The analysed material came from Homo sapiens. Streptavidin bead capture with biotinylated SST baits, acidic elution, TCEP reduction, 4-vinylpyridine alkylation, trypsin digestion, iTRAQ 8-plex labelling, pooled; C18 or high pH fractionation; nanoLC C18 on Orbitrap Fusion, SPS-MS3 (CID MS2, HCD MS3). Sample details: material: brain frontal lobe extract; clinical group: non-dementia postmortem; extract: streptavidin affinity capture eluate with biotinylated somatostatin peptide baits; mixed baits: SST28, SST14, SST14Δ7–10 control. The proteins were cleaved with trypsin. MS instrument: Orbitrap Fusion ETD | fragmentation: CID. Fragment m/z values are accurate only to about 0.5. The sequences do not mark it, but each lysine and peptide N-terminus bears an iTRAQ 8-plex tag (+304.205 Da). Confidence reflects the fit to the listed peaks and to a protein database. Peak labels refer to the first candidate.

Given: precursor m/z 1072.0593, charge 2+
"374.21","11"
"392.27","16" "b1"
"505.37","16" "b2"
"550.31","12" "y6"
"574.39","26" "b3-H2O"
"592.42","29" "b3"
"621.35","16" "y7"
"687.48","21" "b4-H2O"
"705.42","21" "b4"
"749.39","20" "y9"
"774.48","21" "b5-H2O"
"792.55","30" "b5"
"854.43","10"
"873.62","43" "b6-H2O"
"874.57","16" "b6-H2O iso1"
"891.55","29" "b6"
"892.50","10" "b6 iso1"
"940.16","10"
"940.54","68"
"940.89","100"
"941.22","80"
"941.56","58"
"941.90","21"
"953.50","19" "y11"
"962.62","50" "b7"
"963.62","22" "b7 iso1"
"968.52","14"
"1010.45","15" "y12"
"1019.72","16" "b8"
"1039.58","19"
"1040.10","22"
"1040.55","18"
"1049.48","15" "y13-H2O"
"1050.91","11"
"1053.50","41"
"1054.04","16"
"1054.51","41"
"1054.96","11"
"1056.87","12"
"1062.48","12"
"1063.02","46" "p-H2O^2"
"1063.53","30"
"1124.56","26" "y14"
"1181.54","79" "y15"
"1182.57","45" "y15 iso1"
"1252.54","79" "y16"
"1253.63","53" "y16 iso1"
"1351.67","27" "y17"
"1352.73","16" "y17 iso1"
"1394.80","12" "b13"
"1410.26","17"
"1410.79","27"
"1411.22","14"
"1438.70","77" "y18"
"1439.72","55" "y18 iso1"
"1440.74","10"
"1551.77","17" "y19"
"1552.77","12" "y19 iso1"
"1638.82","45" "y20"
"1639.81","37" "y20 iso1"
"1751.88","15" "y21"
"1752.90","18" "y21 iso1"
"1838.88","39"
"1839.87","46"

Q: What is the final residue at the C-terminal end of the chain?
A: The residue is arginine (R).

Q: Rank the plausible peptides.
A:
#1 SISISVAGGGGGFGAAGGFGGR - 99%

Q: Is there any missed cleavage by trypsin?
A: Missed sites: 0.

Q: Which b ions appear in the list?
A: b1, b2, b3, b4, b5, b6, b7, b8 and b13.

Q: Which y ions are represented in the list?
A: y6, y7, y9, y11, y12, y14, y15, y16, y17, y18, y19, y20 and y21.

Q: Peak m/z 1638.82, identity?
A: What appears at m/z 1638.82 is y20, namely the last 20 residues (SISVAGGGGGFGAAGGFGGR), charge 1+.